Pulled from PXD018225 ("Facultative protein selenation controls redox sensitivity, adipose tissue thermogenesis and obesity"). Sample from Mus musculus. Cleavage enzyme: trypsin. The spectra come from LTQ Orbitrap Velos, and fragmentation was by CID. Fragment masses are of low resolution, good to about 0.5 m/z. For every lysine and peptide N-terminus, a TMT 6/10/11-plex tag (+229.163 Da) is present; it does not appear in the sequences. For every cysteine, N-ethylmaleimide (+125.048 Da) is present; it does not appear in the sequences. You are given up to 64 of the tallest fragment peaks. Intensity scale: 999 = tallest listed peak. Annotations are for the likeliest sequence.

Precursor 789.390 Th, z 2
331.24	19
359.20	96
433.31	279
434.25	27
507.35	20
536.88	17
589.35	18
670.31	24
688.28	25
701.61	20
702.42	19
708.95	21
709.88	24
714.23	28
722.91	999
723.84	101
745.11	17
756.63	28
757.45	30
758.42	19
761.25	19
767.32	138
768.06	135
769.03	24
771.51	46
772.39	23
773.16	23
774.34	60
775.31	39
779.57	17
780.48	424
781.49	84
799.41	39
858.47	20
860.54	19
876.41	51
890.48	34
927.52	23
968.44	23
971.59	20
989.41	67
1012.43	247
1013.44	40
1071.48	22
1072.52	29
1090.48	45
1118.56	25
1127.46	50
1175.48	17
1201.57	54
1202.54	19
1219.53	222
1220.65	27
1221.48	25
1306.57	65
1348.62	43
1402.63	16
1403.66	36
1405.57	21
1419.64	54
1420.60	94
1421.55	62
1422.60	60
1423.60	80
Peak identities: 890.48: y8; 1118.56: y9 +C; 688.28: b3 +ETC; 775.31: b4 +S; 876.41: b5 +T; 989.41: b6 +L; 1090.48: b7 +T; 1306.57: b9 +ES; 1403.66: b10 +P; 670.31: b3-H2O; 757.45: b4-H2O; 1072.52: b7-H2O; 331.24: a1; 359.20: y3 or b1; 1219.53: y10 or b8; 780.48: precursor-H2O²⁺; 758.42: b4-H2O iso1
First choice: ETCSTLTESPR, probability 98%
Modified residues: only the fixed ones
Molecular formula: C62[13C]4H109N16[15N]O25S
Monoisotopic mass: 1576.7606 Da
Share of listed intensity explained: 28%
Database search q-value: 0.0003
Protein match: Enhancer of mRNA-decapping protein 4 (Edc4, Q3UJB9)
Position in protein: 841-851
Taxon: Mus musculus
Precursor neutral mass: 1576.765 Da
Residues whose order the peaks leave open: E1-T2, E8-S9